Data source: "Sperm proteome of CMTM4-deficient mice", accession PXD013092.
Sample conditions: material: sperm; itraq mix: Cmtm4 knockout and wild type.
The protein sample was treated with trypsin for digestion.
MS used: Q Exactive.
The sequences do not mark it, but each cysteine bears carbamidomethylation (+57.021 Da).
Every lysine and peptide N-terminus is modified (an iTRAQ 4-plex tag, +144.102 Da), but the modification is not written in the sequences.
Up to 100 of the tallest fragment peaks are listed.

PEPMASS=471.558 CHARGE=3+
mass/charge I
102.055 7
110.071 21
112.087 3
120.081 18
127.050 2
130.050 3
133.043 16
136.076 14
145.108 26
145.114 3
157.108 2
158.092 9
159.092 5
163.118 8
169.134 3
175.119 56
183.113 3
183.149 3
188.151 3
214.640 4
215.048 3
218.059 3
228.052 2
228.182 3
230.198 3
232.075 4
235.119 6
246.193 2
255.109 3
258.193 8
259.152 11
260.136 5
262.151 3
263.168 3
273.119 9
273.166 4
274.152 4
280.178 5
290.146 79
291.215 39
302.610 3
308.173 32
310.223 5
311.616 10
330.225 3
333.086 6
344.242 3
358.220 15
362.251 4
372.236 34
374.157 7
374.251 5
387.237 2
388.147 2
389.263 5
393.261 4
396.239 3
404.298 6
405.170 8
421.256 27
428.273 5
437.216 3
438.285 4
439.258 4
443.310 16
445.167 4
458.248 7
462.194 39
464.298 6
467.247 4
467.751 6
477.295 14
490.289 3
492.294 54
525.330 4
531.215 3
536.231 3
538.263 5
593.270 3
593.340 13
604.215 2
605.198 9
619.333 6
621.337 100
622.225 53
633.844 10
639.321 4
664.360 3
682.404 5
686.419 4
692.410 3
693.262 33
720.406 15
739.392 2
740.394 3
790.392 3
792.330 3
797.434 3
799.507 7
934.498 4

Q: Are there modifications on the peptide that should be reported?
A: None to report.

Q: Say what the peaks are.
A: {"imm E": 102.06, "imm R-NH3": 112.09, "imm C(cam)": 133.04, "imm Y": 136.08, "intact tag": 145.11, "y1-H2O": 157.11, "y1-NH3": 158.09, "y1": 175.12, "internal CG": 218.06, "internal AC": 232.08, "y2-NH3": 273.12, "a1": 280.18, "y2": 290.15, "y5-H2O^2": 302.61, "b1": 308.17, "y5^2": 311.62, "internal CGD": 333.09, "y3-NH3": 388.15, "a2": 393.26, "y3": 405.17, "b2": 421.26, "y4-NH3": 445.17, "y4": 462.19, "a3": 464.30, "b3": 492.29, "a4": 593.34, "y5-H2O": 604.22, "y5-NH3": 605.20, "b4": 621.34, "y5": 622.23, "a5": 692.41, "y6": 693.26, "b5": 720.41, "y7": 792.33}

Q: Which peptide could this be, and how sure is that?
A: YLAEVACGDDR
Estimated confidence: near certain, 99%
Alternatives: n/a

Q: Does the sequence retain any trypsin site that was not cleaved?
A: None were missed.